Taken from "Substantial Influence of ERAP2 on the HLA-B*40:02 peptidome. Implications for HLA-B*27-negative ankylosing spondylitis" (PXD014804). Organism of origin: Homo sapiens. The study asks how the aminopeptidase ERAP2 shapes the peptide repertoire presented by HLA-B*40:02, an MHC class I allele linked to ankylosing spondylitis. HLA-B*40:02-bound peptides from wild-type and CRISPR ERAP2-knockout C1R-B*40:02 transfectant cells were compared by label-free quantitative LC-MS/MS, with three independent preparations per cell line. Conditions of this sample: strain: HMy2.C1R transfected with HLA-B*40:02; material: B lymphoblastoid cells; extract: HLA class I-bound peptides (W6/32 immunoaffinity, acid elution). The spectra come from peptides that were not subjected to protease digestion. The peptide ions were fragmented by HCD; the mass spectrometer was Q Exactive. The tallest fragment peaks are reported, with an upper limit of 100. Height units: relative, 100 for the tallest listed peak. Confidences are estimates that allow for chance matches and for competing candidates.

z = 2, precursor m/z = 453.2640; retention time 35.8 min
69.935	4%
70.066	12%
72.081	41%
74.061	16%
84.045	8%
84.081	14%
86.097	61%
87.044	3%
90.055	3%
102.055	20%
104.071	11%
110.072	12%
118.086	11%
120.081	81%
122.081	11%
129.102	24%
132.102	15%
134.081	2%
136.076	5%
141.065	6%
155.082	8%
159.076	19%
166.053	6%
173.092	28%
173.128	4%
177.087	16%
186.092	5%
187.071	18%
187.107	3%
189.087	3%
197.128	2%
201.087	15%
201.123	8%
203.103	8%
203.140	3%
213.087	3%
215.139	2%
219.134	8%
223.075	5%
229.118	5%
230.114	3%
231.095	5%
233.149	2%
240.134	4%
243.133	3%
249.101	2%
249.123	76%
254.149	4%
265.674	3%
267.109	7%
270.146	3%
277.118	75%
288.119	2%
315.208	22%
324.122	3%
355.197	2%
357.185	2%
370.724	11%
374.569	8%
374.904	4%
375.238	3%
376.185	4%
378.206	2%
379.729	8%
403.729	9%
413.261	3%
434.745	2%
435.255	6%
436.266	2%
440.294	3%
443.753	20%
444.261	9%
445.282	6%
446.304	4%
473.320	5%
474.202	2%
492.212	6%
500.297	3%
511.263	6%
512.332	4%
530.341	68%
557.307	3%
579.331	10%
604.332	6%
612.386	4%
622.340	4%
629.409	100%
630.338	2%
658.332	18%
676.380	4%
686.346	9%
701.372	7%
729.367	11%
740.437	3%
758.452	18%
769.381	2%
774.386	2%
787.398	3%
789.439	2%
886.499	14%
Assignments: 118.086 [y(1) +V], 473.320 [y(4) +ARK], 530.341 [y(5) +G], 265.674 [y(5)++], 629.409 [y(6) +V], 315.208 [y(6)++], 758.452 [y(7) +E], 379.729 [y(7)++], 277.118 [b(2) +FE], 376.185 [b(3) +V], 612.386 [y(6)-NH3], 740.437 [y(7)-H2O], 370.724 [y(7)-H2O++], 249.123 [a(2)], 444.261 [p-H2O++], 201.123 [EV-CO internal], 229.118 [EV internal], 413.261 [GARK internal], 72.081 [imm(V)], 84.045 [imm(E-H2O)], 84.081 [imm(K-NH3)], 102.055 [imm(E)], 120.081 [imm(F)]
Peptide call: FEVGARKV (confident, 99%)
Precursor error: +0.4 ppm
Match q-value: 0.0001
From protein: GDP-L-fucose synthase (GFUS, Q13630)
Taxon: Homo sapiens
Measured neutral mass: 904.513 Da